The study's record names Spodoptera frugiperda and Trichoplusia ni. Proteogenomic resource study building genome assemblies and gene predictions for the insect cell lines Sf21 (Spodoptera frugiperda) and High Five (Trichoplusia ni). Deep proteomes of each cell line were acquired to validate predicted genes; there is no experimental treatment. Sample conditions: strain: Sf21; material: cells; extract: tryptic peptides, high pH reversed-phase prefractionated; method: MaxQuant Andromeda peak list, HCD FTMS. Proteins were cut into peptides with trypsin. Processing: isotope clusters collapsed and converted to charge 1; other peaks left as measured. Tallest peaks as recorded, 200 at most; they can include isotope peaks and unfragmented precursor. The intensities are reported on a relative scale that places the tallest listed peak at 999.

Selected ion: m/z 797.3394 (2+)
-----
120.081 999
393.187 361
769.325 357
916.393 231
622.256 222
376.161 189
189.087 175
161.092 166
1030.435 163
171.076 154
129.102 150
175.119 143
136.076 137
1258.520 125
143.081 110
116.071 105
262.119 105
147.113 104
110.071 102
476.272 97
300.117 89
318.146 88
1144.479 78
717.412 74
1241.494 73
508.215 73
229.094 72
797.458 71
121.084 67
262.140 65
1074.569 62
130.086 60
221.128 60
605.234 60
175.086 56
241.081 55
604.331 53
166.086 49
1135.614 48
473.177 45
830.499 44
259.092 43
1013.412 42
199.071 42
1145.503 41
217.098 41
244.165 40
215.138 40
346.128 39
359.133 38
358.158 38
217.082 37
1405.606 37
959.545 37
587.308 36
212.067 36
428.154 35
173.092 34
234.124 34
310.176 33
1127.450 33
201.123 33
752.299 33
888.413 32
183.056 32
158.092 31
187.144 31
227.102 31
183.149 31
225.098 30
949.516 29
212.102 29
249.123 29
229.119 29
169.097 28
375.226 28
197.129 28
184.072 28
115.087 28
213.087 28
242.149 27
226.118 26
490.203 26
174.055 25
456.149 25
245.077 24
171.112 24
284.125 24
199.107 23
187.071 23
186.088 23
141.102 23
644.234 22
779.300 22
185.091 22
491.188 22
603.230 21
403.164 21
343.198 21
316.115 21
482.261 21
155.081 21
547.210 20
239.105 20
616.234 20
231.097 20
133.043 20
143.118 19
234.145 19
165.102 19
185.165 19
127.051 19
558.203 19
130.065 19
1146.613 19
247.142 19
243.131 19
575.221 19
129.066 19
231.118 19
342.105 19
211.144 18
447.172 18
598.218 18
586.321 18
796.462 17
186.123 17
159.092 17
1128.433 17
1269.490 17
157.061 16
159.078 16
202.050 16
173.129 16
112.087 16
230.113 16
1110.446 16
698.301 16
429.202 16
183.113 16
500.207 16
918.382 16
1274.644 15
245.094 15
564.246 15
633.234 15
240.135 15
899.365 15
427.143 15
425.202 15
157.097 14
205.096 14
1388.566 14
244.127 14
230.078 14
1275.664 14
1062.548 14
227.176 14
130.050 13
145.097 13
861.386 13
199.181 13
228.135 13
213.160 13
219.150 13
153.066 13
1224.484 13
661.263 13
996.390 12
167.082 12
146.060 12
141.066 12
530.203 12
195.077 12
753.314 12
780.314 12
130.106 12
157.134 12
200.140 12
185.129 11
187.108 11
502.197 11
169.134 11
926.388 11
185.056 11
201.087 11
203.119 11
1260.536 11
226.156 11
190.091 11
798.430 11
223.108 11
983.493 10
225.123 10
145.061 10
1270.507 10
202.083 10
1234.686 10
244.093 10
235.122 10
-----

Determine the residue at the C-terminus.
Arginine (R).

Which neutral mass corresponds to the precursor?
1592.664 Da, calculated as (m/z − 1.00728) × 2.

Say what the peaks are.
112.09 is Imm-R-NH3, 120.08 is Imm-F, 121.08 is Imm-F M+1, 158.09 is y1-NH3, 159.09 is Imm-W, 161.09 is a2, 171.08 is b2-H2O, 175.12 is y1, 189.09 is b2, 190.09 is b2 M+1, 202.08 is internal ND-CO, 221.13 is internal TF-CO, 229.09 is internal NN, 230.08 is internal ND, 234.12 is internal FN-CO, 249.12 is internal TF, 262.12 is internal FN, 318.15 is b3-H2O, 376.16 is y2-NH3, 393.19 is y2, 490.20 is y3-H2O, 491.19 is y3-NH3, 508.22 is y3, 547.21 is b5-NH3, 564.25 is b5, 605.23 is y4-NH3, 622.26 is y4, 752.30 is y5-NH3, 769.33 is y5, 899.37 is y6-NH3, 916.39 is y6, 1013.41 is y7-NH3, 1030.44 is y7, 1127.45 is y8-NH3, 1144.48 is y8, 1241.49 is y9-NH3, 1258.52 is y9, 1388.57 is y10-NH3

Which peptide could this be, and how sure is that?
STFNNNFFNDW[+31.9898]R - fairly high

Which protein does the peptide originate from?
DNA topoisomerase I (LOC118273729, A0A2H1WTL6, Spodoptera frugiperda), residues 438 to 449.